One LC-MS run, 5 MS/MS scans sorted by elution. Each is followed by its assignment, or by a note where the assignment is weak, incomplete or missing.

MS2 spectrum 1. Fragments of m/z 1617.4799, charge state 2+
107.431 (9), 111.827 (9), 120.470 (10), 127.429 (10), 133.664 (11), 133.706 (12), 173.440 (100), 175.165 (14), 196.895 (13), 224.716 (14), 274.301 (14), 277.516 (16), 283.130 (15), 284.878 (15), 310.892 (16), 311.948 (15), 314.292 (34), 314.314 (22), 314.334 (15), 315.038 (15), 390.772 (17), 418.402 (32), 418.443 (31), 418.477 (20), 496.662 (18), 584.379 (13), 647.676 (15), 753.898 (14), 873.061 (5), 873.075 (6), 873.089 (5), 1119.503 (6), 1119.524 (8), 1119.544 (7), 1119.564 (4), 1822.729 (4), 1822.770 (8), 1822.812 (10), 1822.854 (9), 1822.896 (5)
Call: no reliable match
Measured neutral mass: 3232.945 Da

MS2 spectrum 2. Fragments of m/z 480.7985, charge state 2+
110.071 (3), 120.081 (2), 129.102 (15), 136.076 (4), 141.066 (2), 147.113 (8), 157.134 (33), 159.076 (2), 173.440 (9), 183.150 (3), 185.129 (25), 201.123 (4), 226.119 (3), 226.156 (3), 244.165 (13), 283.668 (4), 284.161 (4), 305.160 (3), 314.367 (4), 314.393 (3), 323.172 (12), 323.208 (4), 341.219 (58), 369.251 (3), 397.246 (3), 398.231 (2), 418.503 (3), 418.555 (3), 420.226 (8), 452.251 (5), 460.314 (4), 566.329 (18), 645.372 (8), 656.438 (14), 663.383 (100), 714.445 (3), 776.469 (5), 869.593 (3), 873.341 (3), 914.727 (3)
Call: unknown
Measured neutral mass: 959.582 Da

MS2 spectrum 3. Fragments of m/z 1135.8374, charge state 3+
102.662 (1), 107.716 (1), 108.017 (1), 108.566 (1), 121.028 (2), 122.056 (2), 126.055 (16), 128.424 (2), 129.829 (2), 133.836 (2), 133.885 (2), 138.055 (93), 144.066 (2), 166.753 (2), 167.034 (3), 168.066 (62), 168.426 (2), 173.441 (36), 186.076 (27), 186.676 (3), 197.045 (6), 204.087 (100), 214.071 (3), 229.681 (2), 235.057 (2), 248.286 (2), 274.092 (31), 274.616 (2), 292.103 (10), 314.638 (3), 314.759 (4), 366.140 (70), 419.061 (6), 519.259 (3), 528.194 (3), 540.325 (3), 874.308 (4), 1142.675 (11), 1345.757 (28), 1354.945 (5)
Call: none found
Measured neutral mass: 3404.490 Da

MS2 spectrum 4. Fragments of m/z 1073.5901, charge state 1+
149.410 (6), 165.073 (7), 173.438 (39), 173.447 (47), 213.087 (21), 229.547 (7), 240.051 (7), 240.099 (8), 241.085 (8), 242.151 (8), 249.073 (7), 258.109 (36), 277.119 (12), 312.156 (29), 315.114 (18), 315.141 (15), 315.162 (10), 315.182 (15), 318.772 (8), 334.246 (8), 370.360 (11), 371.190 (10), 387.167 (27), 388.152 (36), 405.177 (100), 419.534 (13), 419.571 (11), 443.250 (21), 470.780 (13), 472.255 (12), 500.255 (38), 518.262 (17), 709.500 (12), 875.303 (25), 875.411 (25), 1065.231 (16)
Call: QEFLLPDVI
Match probability: 0.90
Molecular formula: C51H80N10O15; Explained intensity: 34%; Measured neutral mass: 1072.583 Da
Fragment ions: 258.109 is b2; 312.156 is PDV internal; 405.177 is b3; 443.250 is y4; 500.255 is b4-H2O; 518.262 is b4

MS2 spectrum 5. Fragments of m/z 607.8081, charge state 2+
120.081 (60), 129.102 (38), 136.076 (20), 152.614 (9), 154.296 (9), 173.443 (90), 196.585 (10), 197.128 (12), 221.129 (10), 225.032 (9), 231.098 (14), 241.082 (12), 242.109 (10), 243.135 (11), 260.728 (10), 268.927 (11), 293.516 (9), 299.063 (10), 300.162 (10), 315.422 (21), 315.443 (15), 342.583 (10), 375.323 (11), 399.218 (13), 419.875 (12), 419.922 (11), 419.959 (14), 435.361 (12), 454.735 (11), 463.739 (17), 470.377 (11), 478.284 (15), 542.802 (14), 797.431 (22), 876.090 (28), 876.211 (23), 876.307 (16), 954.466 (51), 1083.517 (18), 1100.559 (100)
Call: unidentified
Measured neutral mass: 1213.602 Da

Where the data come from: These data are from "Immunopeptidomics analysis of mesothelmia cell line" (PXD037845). Sampled organism(s): Homo sapiens. No enzymatic digestion preceded the measurement of these peptides. Instrument for these spectra: Orbitrap Fusion.